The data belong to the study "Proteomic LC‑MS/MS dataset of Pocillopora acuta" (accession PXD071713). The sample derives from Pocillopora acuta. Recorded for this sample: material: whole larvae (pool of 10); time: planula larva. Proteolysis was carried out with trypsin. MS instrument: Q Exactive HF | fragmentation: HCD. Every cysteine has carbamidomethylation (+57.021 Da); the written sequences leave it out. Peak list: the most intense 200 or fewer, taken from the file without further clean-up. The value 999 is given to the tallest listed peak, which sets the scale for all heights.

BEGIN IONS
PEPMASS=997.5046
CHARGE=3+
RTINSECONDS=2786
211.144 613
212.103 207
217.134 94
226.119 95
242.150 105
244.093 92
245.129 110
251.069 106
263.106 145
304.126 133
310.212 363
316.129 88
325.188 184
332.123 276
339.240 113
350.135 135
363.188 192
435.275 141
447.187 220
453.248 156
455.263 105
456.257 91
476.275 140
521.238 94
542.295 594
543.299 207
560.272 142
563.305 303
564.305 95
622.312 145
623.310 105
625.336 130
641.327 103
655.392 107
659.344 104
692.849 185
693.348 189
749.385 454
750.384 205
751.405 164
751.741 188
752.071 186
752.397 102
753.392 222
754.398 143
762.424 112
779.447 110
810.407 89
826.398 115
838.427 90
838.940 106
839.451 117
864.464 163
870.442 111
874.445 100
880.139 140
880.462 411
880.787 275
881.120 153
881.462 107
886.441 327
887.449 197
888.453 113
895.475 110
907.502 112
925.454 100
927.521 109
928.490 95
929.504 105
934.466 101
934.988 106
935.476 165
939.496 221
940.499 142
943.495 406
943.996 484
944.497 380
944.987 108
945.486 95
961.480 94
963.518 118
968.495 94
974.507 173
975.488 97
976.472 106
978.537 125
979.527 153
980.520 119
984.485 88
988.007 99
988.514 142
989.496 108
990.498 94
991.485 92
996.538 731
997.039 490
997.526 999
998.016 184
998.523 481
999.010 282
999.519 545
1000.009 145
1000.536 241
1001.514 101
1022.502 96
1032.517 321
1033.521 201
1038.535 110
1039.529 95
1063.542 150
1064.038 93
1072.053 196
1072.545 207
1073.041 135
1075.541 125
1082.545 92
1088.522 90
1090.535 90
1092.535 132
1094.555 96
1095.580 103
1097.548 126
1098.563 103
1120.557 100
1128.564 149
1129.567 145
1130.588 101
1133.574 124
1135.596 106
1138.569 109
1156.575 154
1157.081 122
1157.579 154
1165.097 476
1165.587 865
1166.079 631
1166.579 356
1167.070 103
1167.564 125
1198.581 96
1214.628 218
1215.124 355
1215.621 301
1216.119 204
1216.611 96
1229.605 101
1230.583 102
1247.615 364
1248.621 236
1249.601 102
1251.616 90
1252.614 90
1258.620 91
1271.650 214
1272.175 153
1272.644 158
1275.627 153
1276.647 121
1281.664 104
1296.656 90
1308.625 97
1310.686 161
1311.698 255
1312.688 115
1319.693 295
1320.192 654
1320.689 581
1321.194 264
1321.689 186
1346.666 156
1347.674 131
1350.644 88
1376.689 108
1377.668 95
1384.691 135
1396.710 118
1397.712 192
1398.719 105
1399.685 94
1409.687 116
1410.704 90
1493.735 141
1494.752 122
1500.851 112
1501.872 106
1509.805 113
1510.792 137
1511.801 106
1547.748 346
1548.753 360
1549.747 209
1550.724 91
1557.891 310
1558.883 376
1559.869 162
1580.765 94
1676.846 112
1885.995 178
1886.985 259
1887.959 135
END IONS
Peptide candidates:
  KLHEDAGLPFFEIFVNTPLETCEKR (confidence 90%)
Monoisotopic mass: 2989.5008 Da | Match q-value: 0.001 | Precursor neutral mass: 2989.492 Da | Order not fixed by the main ion series: K1-G7, P9-E12, L19-E20, T21-R25
Marked peaks: 749.385 is b13^2+ | 943.495 is b9-H2O | 944.497 is b9-H2O M+1 | 1247.615 is y10 | 1032.517 is y8 | 1248.621 is y10 M+1 | 1033.521 is y8 M+1 | 693.348 is y5 | 692.849 is b12^2+ | 935.476 is y7 | 864.464 is b8 | 1346.666 is y11 | 1493.735 is y12 | 1384.691 is b12 | 1347.674 is y11 M+1 | 1133.574 is y9 | 1230.583 is y10-NH3 | 1229.605 is y10-H2O | 1120.557 is y18^2+ | 1399.685 is b24-H2O^2+
Likely co-fragmented peptide: DSFPLVWEQPLKGNTFELHWSITDK/3 at m/z 996.50, with 350.135 is b3 | 363.188 is y3 | 447.187 is b4 | 476.275 is y4 | 560.272 is b5 | 563.305 is y5 | 659.344 is b6 | 886.441 is y7 | 1128.564 is y9 | 1376.689 is y11 | 1547.748 is y13 | 1885.995 is y16